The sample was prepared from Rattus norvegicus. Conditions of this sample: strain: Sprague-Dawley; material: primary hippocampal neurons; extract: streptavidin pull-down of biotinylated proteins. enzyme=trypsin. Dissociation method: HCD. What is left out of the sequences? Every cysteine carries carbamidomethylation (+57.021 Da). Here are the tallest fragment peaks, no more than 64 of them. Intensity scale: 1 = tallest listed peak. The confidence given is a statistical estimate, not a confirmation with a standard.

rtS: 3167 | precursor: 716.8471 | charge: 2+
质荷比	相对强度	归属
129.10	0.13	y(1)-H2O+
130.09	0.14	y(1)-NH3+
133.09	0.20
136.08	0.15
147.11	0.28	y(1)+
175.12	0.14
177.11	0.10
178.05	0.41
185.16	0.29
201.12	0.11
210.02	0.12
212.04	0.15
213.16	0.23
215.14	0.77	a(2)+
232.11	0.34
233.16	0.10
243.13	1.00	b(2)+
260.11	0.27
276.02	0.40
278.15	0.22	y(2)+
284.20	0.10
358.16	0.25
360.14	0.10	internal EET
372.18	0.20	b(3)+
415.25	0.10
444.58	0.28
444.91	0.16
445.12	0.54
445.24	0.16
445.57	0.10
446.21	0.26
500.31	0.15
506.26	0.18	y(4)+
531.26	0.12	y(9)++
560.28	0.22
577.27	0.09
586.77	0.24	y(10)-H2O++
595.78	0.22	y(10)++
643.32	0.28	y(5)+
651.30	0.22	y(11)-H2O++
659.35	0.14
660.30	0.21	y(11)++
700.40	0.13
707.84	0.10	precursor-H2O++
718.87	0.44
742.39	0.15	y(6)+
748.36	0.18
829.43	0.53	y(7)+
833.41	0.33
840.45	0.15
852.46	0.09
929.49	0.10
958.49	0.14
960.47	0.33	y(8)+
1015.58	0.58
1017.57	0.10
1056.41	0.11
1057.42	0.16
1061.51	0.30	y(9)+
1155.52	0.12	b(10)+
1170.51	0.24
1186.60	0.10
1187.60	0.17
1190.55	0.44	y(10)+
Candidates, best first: {"IEETMSVHDIMK": "secure, 99%"}
Modified residues: none
Chemical formula: C60H101N15O21S2
Matched intensity: 42%
Bonds covered: 10 of 11
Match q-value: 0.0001
Protein match: Ankyrin-3 (Ank3, O70511)
Location: 2258-2269
Organism: Rattus norvegicus